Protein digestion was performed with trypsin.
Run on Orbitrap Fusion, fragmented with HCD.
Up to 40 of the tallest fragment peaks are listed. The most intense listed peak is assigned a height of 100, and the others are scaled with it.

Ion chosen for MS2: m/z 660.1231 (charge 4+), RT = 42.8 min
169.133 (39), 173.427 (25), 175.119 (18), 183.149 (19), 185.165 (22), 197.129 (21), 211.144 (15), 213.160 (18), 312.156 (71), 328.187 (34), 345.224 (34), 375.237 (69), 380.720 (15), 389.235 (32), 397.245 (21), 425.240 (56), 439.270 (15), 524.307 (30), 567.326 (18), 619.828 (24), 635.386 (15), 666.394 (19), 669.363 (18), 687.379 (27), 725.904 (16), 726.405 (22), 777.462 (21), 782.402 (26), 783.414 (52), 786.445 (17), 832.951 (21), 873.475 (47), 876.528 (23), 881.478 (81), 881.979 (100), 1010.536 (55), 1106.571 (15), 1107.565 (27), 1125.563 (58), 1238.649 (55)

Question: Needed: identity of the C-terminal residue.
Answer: Arginine, i.e. R.

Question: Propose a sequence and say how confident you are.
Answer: PNKINPLVPVDLVIDHSVQVDVAR
Estimated confidence: very high

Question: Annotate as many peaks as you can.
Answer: 169.133 internal VP-CO, 175.119 y1, 183.149 internal PL-CO, 185.165 internal LV-CO, 197.129 internal VP, 211.144 internal PL, 213.160 internal LV, 312.156 internal PVD, 328.187 internal VDL, 345.224 y3, 380.720 b7-NH3++, 389.235 b7++, 425.240 internal PVDL, 524.307 internal PVDLV, 567.326 b5, 619.828 y11++, 669.363 y12++, 687.379 y6, 725.904 y13++, 726.405 y13++ isotope, 777.462 b7, 783.414 y14++, 786.445 y7, 832.951 y15++, 873.475 y8, 876.528 b8, 881.478 y16++, 881.979 y16++ isotope, 1010.536 y9, 1125.563 y10, 1238.649 y11

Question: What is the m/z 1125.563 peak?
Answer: That peak, m/z 1125.563, is y10: the last 10 residues (DHSVQVDVAR), charge 1+.